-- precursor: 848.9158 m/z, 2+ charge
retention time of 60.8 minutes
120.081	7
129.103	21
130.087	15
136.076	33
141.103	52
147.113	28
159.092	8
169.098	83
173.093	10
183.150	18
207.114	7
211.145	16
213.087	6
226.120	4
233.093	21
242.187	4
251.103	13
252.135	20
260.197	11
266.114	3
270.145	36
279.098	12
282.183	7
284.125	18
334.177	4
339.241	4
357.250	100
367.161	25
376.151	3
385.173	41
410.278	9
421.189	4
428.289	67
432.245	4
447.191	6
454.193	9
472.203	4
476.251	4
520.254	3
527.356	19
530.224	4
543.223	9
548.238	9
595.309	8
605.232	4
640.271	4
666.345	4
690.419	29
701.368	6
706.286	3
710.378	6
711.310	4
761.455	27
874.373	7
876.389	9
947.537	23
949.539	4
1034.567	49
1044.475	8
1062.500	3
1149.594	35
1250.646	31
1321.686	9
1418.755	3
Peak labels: 147.113 -> y1 +K | 260.197 -> y2 +L | 357.250 -> y3 +P | 428.289 -> y4 +A | 527.356 -> y5 +V | 690.419 -> y6 +Y | 761.455 -> y7 +A | 947.537 -> y8 +W | 1034.567 -> y9 +S | 1149.594 -> y10 +N[+0.9840] | 1250.646 -> y11 +T | 1321.686 -> y12 +A | 279.098 -> b2 +YD | 376.151 -> b3 +P | 447.191 -> b4 +A | 548.238 -> b5 +T | 129.103 -> y1-H2O | 130.087 -> y1-NH3 | 242.187 -> y2-H2O | 339.241 -> y3-H2O | 410.278 -> y4-H2O | 530.224 -> b5-H2O | 251.103 -> a2 | 141.103 -> int(PA-CO) | 169.098 -> int(PA) | 173.093 -> int(AT) | 183.150 -> int(PL-CO) | 211.145 -> int(PL) | 213.087 -> int(DP) | 252.135 -> int(PAT-H2O) | 270.145 -> int(PAT) | 282.183 -> int(APL) | 284.125 -> int(DPA) | 334.177 -> int(AYV) | 385.173 -> int(DPAT) | 421.189 -> int(WAY) | 472.203 -> int(PATN[+0.9840]S) | 520.254 -> int(WAYV) | 136.076 -> imm. Y | 159.092 -> imm. W
Proposed peptide: YDPATN[+0.9840]SWAYVAPLK (confidence 99%)
Formula: C80H113N17O24; Explained intensity: 84%; From protein: Kelch-like protein 22 (KLHL22, Q53GT1); Protein positions: 419-433; Neutral mass: 1695.817 Da

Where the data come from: The sample under study is from Homo sapiens. Protease used: trypsin. Fragmentation type: HCD.